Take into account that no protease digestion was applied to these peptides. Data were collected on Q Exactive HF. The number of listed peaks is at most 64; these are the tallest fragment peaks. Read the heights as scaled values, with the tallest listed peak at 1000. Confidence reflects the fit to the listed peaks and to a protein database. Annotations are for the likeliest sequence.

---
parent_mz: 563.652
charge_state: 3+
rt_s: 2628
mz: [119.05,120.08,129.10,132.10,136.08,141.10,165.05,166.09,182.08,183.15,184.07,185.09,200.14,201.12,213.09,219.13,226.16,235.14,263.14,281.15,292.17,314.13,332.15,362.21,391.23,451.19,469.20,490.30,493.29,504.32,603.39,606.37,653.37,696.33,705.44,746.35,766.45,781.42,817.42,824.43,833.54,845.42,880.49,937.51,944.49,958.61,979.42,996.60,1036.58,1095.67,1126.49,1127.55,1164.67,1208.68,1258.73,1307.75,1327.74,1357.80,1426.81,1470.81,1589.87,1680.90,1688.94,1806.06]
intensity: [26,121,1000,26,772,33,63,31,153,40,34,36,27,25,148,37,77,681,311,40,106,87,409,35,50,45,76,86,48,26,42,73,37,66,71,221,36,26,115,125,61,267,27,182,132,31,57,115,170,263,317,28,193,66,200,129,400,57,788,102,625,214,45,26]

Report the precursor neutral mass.
1687.934 Da, which is the difference m/z − 1.00728 multiplied by 3.

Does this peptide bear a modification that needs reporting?
No, none to report.

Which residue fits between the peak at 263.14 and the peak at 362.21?
gap=99.07; residue=valine (V); residue mass=99.07

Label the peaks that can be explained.
332.15 y3; 469.20 y4; 696.33 y6; 824.43 y7; 937.51 y8; 1036.58 y9; 1164.67 y10; 1327.74 y11; 1426.81 y12; 1589.87 y13; 263.14 b2; 362.21 b3; 653.37 b5; 1357.80 b11; 314.13 y3-H2O; 451.19 y4-H2O; 235.14 a2; 1688.94 precursor; 185.09 internal PD-CO; 213.09 internal PD; 292.17 internal YK; 391.23 internal VYK; 490.30 internal VYKV; 493.29 internal KQVH; 504.32 internal YKVL; 136.08 imm Y

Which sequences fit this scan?
1. VYVYKVLKQVHPDT [very high, 99%]

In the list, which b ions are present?
b2, b3, b5 and b11.

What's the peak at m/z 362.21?
m/z 362.21 is due to b3, that is, the first 3 residues (VYV), charge 1+.

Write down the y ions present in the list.
y3, y4, y6, y7, y8, y9, y10, y11, y12 and y13.

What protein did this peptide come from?
Histone H2B type 1-D (H2BC5, P58876, Homo sapiens), residues 40 to 53 (shared; other genes: 8).